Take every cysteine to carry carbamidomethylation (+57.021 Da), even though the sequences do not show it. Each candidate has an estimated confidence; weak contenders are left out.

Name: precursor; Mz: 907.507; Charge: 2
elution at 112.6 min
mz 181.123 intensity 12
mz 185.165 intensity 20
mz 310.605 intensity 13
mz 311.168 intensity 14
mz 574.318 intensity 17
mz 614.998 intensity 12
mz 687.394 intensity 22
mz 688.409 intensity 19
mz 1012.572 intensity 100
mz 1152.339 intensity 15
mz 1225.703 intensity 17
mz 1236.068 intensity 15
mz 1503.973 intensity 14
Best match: LVQTFGGVPLDLGAGELK 0.60 or another sequence or form 0.40
Measured neutral mass: 1812.999 Da
Assignments: 185.165 a2, 574.318 y6, 687.394 y7, 1012.572 b10, 1225.703 y13

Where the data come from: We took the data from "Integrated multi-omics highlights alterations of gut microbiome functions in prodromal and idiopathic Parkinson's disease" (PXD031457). The sample: organism: human gut metagenome; material: feces; clinical group: idiopathic REM sleep behaviour disorder. enzyme=trypsin. The instrument was Q Exactive HF.